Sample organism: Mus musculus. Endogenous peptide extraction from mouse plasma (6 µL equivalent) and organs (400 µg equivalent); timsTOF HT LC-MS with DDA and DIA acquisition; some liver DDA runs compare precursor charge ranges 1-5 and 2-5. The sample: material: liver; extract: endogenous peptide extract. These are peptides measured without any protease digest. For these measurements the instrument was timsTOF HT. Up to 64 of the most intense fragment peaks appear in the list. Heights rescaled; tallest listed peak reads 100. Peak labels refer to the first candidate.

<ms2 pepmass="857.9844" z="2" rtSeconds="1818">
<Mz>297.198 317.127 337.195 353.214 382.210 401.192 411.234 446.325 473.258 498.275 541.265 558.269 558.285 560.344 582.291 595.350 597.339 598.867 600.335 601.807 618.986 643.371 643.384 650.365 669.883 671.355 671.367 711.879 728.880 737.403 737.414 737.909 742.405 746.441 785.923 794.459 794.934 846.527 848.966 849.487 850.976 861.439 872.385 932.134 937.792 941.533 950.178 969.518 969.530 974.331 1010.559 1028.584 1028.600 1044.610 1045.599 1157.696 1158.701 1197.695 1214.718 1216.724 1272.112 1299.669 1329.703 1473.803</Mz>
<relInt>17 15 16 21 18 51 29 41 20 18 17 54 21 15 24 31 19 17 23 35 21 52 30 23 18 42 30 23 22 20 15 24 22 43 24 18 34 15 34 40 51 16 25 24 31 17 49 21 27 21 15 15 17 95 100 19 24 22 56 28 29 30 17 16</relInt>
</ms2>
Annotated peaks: y5 560.344 | y7 +SV 746.441 | y10 +AQV 1044.610 | y11 +I 1157.696 | y12 +G 1214.718 | y13(2+) +A 643.371 | y15 +MG 1473.803 | y15(2+) 737.403 | b7 558.269 | b8 +I 671.355 | b9 +A 742.405 | b11 +QV 969.518 | y12-NH3 1197.695 | p-H2O(2+) 848.966 | MGAG internal 317.127 | y15(2+) iso1 737.909 | y11 iso1 1158.701
Peptide matches:
1) AGLMGAGIAQVSVDKGLK (confidence 0.90)
PTMs: none; Elemental formula: C74H131N21O23S; Theoretical neutral mass: 1713.9447 Da; Mass error: +5.5 ppm; Intensity explained: 32%; Backbone bonds with an ion: 8 of 17; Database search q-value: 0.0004; Protein match: Trifunctional enzyme subunit alpha, mitochondrial (Hadha, Q8BMS1); Protein positions: 369-386